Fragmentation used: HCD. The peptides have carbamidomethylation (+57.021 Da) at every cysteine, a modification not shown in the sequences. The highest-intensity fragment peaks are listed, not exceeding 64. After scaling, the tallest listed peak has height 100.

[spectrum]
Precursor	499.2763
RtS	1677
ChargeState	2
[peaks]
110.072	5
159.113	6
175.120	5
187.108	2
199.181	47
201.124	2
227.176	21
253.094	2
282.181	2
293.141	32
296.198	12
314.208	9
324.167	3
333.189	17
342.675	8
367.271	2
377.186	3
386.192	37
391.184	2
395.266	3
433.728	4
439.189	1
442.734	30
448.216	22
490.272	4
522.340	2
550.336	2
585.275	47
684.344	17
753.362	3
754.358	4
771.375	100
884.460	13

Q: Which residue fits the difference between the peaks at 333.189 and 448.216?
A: For a gap of 115.027, the match is aspartate (D), with residue mass 115.027.

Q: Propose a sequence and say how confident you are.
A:
#1 ILSVHDSAR (confidence 99%)

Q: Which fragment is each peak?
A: 110.07 -> imm(H), 159.11 -> internal SV-CO, 175.12 -> y1, 187.11 -> internal SV, 199.18 -> a2, 201.12 -> internal LS, 227.18 -> b2, 253.09 -> internal HD, 293.14 -> y5²⁺, 296.20 -> b3-H2O, 314.21 -> b3, 324.17 -> internal SVH, 333.19 -> y3, 342.68 -> y6²⁺, 377.19 -> y7-H2O²⁺, 386.19 -> y7²⁺, 395.27 -> b4-H2O, 433.73 -> y8-H2O²⁺, 442.73 -> y8²⁺, 448.22 -> y4, 490.27 -> prec-H2O²⁺, 522.34 -> a5, 550.34 -> b5, 585.28 -> y5, 684.34 -> y6, 753.36 -> y7-H2O, 771.38 -> y7, 884.46 -> y8

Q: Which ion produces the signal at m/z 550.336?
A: mz=550.336; ion=b5; description=the first 5 residues (ILSVH), charge 1+

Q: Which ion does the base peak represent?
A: The signal at m/z 771.375 corresponds to y7, namely the last 7 residues (SVHDSAR), charge 1+.